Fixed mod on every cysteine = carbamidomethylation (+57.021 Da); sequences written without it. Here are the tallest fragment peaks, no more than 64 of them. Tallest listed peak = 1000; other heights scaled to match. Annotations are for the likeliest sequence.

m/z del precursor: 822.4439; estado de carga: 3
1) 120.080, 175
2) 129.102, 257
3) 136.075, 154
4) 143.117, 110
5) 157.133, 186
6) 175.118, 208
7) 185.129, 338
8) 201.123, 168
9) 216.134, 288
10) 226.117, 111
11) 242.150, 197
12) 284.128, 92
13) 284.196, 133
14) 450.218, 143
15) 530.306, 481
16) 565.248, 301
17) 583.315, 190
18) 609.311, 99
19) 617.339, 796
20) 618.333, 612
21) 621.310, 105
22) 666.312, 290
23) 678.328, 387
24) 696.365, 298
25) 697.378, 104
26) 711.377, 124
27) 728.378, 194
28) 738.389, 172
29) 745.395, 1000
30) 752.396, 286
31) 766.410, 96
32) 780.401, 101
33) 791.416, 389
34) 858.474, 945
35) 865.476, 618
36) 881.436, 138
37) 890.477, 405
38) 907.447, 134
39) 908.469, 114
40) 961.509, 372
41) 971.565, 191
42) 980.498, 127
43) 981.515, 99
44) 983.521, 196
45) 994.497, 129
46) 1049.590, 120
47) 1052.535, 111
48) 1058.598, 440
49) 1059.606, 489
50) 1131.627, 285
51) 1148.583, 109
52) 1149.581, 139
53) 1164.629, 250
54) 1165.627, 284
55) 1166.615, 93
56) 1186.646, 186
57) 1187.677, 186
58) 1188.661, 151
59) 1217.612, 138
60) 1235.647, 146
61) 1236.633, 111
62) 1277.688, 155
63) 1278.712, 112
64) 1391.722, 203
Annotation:
  450.22 y4
  565.25 y5
  678.33 y6
  791.42 y7
  890.48 y8
  961.51 y9
  1131.63 y11
  752.40 b7
  865.48 b8
  1148.58 b11
  1235.65 b12
  1391.72 b14
  696.37 b14²⁺
  129.10 y1-H2O
  216.13 y2-H2O
  621.31 b6-H2O
  1217.61 b12-H2O
  609.31 b12-H2O²⁺
  242.15 internal GLA
  284.20 internal LAV
  1149.58 b11 M+1
Leading candidate: VDLSSHILPADSVGLAVILDTDSK (confidence 99%)
Elemental formula: C108H181N27O38; Calculated monoisotopic mass: 2464.3061 Da; Share of listed intensity explained: 34%; Bonds covered: 12 of 23; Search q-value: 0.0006

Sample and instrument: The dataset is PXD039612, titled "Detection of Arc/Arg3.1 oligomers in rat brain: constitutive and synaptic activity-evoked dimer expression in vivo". Organism(s): Rattus norvegicus. Proteins were cut into peptides with trypsin. Spectra were recorded on Orbitrap Exploris 480 using HCD fragmentation.